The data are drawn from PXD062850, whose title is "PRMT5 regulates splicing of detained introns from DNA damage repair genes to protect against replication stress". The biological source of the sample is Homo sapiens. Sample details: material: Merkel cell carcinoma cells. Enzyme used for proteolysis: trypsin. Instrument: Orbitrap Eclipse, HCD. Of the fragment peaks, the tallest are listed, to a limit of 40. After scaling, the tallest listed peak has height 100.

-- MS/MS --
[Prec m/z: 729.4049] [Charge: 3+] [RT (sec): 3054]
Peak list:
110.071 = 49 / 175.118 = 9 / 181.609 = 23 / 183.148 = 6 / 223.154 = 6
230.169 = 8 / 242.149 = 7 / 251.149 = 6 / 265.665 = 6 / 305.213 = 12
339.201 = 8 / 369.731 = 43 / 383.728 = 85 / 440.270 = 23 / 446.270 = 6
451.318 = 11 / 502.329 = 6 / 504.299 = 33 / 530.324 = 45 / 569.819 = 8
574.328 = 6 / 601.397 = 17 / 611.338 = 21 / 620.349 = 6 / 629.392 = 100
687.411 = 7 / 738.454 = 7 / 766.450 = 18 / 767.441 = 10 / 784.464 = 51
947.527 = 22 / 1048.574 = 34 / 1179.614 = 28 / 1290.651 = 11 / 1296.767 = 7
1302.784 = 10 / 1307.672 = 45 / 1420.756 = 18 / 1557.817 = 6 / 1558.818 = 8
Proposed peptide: (tmtpro)-PQVHIQMTYPLQGLTR, probability 0.99
Modifications: a TMTpro tag on the N-terminus
Monoisotopic mass: 2185.2002 Da
Backbone bonds with an ion: 12 of 15
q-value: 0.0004
Protein match: Cell adhesion molecule 1 (CADM1, Q9BY67)
Residues: 243-258
Organism: Homo sapiens
Order taken from the database: P1-Q2, G13-T15
Interpreted peaks: {"110.071": "Imm-H", "175.118": "y1", "223.154": "int HI-CO", "242.149": "int IQ", "251.149": "int HI", "305.213": "whole tag", "339.201": "int PLQ", "383.728": "b4(2+)", "440.270": "b5(2+)", "446.270": "y4", "502.329": "a2", "504.299": "b6(2+)", "530.324": "b2", "569.819": "b7(2+)", "574.328": "y5", "601.397": "a3", "611.338": "b8-H2O(2+)", "620.349": "b8(2+)", "629.392": "b3", "687.411": "y6", "738.454": "a4", "766.450": "b4", "767.441": "y7-NH3", "784.464": "y7", "947.527": "y8", "1048.574": "y9", "1179.614": "y10", "1290.651": "y11-NH3", "1307.672": "y11", "1420.756": "y12", "1557.817": "y13", "1558.818": "y13 13C"}